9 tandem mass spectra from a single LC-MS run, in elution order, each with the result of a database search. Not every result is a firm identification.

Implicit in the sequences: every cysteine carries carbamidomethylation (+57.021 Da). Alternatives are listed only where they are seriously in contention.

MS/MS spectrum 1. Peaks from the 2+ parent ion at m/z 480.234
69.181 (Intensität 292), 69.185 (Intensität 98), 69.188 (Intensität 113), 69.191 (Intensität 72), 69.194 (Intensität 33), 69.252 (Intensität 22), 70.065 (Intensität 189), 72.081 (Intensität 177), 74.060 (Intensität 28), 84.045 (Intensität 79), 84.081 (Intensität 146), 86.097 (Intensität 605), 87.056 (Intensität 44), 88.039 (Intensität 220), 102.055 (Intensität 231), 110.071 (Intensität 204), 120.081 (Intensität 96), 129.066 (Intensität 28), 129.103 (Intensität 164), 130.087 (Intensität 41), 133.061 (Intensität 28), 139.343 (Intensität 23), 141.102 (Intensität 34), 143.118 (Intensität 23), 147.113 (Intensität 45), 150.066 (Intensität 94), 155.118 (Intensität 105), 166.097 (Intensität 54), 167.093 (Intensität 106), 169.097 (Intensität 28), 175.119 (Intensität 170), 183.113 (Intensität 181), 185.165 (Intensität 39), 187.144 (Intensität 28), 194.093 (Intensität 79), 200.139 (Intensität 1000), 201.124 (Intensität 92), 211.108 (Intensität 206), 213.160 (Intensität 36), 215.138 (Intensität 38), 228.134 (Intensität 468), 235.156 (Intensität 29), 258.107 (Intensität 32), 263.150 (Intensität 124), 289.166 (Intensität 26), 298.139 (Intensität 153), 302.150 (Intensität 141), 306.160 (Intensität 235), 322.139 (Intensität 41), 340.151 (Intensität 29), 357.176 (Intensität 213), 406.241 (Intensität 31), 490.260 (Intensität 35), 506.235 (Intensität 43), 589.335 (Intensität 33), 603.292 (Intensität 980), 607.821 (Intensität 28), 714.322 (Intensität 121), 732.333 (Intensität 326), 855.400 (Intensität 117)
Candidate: NLEPAEMR
Match probability: 99%
Runners-up: none in contention
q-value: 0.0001
From protein: Glutamate decarboxylase 1 (unc-25, G5EDB7)
Protein positions: 438-445
Peaks accounted for: 70.07 Imm-P, 84.05 Imm-E-H2O, 86.10 Imm-L/I, 87.06 a1, 102.06 Imm-E, 141.10 PA-CO internal, 169.10 PA internal, 175.12 y1, 200.14 a2, 211.11 b2-NH3, 228.13 b2, 298.14 EPA internal, 302.15 y5++, 306.16 y2, 340.15 b3-NH3, 357.18 b3, 506.24 y4, 603.29 y5, 714.32 y6-H2O, 732.33 y6

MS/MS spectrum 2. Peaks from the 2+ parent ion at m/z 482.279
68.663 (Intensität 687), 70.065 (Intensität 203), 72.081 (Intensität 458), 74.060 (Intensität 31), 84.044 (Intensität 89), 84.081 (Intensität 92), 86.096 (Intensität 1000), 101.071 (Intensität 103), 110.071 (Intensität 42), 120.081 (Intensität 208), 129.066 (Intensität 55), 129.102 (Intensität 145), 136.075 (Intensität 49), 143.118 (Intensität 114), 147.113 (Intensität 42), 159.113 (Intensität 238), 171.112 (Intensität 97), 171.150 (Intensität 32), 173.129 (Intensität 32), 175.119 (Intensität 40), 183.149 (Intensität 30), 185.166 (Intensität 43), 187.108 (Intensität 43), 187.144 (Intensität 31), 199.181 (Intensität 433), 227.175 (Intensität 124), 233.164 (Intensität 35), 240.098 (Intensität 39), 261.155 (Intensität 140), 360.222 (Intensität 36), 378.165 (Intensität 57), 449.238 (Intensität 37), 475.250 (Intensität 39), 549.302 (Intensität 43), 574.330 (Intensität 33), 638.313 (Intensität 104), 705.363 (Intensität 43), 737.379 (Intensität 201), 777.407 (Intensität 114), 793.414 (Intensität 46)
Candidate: LIVYDVNK
Match probability: 99%
Runners-up: none in contention
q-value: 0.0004
From protein: Probable 3-hydroxyisobutyrate dehydrogenase, mitochondrial (B0250.5, Q9XTI0)
Protein positions: 27-34
Peaks accounted for: 72.08 Imm-V, 84.08 Imm-K-NH3, 86.10 Imm-L/I, 129.10 y1-H2O, 136.08 Imm-Y, 147.11 y1, 199.18 a2, 227.18 b2, 261.16 y2, 360.22 y3, 378.17 VYD internal, 475.25 y4, 638.31 y5, 737.38 y6

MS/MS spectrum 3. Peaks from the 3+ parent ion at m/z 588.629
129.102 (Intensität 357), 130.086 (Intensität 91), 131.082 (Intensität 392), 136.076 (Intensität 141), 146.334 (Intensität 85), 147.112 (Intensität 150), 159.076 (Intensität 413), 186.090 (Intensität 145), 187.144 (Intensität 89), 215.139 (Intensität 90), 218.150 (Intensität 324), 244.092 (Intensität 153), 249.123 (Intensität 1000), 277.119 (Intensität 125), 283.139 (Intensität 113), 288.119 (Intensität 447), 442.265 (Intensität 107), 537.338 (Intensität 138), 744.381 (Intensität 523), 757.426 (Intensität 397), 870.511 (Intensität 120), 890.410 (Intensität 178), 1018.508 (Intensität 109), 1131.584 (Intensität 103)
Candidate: FEGEGLLKADELEDAK
Match probability: 90%
Runners-up: none in contention
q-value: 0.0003
From protein: Myosin-4 (unc-54, P02566)
Protein positions: 1384-1399
Peaks accounted for: 129.10 y1-H2O, 130.09 y1-NH3, 147.11 y1, 218.15 y2, 244.09 GEG internal, 249.12 a2, 277.12 b2, 744.38 y14++, 890.41 y8, 1018.51 y9, 1131.58 y10

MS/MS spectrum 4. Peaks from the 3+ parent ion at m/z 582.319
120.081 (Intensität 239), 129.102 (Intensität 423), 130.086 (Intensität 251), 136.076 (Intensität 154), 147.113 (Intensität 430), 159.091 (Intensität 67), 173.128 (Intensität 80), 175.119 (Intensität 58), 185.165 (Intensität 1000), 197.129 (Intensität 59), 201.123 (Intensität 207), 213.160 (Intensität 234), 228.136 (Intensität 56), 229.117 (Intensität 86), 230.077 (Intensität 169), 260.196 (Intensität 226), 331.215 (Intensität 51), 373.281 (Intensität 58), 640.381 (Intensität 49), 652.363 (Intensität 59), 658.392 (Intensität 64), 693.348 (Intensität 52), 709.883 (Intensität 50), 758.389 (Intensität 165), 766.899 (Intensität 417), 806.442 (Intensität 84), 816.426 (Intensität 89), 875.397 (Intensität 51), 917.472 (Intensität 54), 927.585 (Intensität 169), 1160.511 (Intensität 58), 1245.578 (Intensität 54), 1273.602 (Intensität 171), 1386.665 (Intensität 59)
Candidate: IVNDNFDLRPGMIIK
Match probability: 99%
Runners-up: none in contention
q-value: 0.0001
Peaks accounted for: 120.08 Imm-F, 129.10 y1-H2O, 130.09 y1-NH3, 147.11 y1, 185.17 a2, 201.12 DL-CO internal, 213.16 b2, 229.12 DL internal, 230.08 ND internal, 260.20 y2, 373.28 y3, 652.36 y11++, 658.39 y6, 709.88 y12++, 758.39 y13-NH3++, 766.90 y13++, 816.43 y14++, 927.59 y8

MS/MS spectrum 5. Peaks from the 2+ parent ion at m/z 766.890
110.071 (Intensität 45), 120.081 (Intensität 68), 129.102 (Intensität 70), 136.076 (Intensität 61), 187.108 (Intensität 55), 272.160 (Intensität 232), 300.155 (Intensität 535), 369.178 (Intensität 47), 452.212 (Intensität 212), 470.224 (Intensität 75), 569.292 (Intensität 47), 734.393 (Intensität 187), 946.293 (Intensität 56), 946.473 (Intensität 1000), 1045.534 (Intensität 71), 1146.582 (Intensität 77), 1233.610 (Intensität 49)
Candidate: [Acetyl]-SGLSTVPDNINFAR
Match probability: 90%
Runners-up: none in contention
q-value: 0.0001
From protein: Isoleucine--tRNA ligase, cytoplasmic (iars-1, Q21926)
Protein positions: 2-15
Peaks accounted for: 120.08 Imm-F, 272.16 a3, 300.16 b3, 369.18 b4-H2O, 470.22 b5-H2O, 569.29 b6-H2O, 734.39 y6, 946.47 y8, 1045.53 y9, 1146.58 y10, 1233.61 y11

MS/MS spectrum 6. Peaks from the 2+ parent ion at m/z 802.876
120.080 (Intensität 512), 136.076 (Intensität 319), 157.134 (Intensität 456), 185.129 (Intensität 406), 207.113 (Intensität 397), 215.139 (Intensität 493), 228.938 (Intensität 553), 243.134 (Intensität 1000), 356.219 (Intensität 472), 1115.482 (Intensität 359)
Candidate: IASFADTVQMCFSK
Match probability: 60%
Runners-up: something else [40%]
Peaks accounted for: 120.08 Imm-F, 157.13 a2, 185.13 b2, 1115.48 y9

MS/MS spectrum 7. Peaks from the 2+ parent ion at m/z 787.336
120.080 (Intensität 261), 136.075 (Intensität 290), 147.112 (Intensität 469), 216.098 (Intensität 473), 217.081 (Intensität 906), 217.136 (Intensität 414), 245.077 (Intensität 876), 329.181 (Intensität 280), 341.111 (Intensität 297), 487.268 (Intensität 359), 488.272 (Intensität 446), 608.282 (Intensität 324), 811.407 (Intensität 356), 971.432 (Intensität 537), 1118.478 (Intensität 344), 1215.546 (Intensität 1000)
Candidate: DENPFCLDCYLK
Match probability: 90%
Runners-up: none in contention
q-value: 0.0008
From protein: TEStin (Human testis-derived transcript) homolog (tes-1, Q17525)
Protein positions: 380-391
Peaks accounted for: 120.08 Imm-F, 136.08 Imm-Y, 147.11 y1, 217.08 a2, 245.08 b2, 341.11 b3-H2O, 608.28 y9++, 811.41 y6, 971.43 y7, 1215.55 y9

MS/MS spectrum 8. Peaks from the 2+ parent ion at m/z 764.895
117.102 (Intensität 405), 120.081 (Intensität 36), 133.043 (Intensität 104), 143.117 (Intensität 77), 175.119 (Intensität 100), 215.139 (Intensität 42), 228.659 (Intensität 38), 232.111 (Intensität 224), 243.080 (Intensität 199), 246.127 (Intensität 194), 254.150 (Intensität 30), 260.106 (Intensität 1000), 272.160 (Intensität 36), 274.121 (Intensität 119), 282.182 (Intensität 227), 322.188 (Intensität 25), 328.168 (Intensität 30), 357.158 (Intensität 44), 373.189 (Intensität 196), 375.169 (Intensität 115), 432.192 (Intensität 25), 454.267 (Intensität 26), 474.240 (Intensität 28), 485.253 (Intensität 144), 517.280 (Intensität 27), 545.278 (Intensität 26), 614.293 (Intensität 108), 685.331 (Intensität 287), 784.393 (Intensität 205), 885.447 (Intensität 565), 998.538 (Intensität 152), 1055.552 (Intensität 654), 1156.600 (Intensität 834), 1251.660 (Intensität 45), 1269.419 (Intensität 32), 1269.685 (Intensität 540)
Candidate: VCLTGLTVAEYFR
Match probability: 99%
Runners-up: none in contention
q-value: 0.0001
From protein: ATP synthase subunit beta, mitochondrial (atp-2, P46561)
Protein positions: 291-303
Peaks accounted for: 120.08 Imm-F, 133.04 Imm-C(cam), 175.12 y1, 215.14 LT internal, 232.11 a2, 246.13 CL-CO internal, 254.15 LTG-H2O internal, 260.11 b2, 272.16 LTG internal, 274.12 CL internal, 322.19 y2, 357.16 CLT-H2O internal, 373.19 b3, 375.17 CLT internal, 432.19 CLTG internal, 474.24 b4, 485.25 y3, 614.29 y4, 685.33 y5, 784.39 y6, 885.45 y7, 998.54 y8, 1055.55 y9, 1156.60 y10, 1269.69 y11

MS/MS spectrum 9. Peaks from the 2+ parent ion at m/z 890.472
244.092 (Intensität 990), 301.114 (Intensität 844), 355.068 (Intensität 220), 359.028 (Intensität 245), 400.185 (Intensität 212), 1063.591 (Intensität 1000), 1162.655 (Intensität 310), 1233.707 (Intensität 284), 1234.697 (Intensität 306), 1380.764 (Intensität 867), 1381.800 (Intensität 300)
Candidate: NEGVFAVYNGLSAGLLR
Match probability: 90%
Runners-up: none in contention
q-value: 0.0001
From protein: Mitochondrial 2-oxoglutarate/malate carrier protein (misc-1, P90992)
Protein positions: 61-77
Peaks accounted for: 244.09 b2, 301.11 b3, 400.19 b4, 1063.59 y10, 1162.66 y11, 1233.71 y12, 1380.76 y13

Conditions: In terms of species, the sample is from Caenorhabditis elegans. The study asks how C. elegans encodes a learned salt concentration, and seeks neuronal targets of the kinase PKC-1. Neuron-specific proteins were biotinylated by pan-neuronal TurboID and enriched with streptavidin. Total and phosphopeptide profiles were then compared between pkc-1 loss-of-function mutants and worms expressing gain-of-function pkc-1 pan-neuronally, in triplicate. The proteins had been digested by trypsin. Recorded with HCD fragmentation (instrument: Q Exactive HF).